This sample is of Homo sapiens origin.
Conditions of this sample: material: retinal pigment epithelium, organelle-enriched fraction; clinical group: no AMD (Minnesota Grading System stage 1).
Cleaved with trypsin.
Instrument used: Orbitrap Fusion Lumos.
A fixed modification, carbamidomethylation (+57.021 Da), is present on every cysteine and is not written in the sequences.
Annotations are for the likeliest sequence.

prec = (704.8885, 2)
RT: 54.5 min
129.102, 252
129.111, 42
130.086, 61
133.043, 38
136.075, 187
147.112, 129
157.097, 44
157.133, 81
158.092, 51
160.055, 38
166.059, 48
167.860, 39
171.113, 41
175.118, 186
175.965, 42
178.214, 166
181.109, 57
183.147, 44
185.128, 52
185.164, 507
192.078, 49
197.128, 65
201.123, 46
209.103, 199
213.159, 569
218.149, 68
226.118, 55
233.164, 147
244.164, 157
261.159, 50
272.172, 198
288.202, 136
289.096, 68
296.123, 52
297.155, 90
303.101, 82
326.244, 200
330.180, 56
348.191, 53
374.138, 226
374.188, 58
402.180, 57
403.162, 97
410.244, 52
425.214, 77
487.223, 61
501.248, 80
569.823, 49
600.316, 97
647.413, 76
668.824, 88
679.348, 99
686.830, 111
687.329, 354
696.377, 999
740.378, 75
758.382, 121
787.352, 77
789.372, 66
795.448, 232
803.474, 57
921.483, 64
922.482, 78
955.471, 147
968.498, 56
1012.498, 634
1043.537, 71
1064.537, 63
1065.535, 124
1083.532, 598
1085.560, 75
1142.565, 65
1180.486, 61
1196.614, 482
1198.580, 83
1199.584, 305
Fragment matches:
- y1, 175.118
- y2, 272.172
- y6, 696.377
- y7, 795.448
- y8, 955.471
- y9, 1012.498
- y10, 1083.532
- y11, 1196.614
- b2, 213.159
- b3, 326.244
- y1-NH3, 158.092
- y6-NH3, 679.348
- b9-NH3, 921.483
- a2, 185.164
- int. LA-CO, 157.133
- int. LA, 185.128
- int. VP, 197.128
- int. PQ, 226.118
- int. AGC, 289.096
- int. PQA, 297.155
- int. LAGC, 402.180
- int. PQAQ, 425.214
- immonium C(cam), 133.043
Shortlist:
1) IVLAGCVPQAQPR - 0.99
Mods: only the fixed ones
Formula: C61H105N19O17S
Calculated monoisotopic mass: 1407.7657 Da
Matched intensity: 53%
Bonds covered: 8 of 12
Protein match: Threonylcarbamoyladenosine tRNA methylthiotransferase (CDKAL1, Q5VV42)
Residues: 133-145
Organism: Homo sapiens
Precursor neutral mass: 1407.762 Da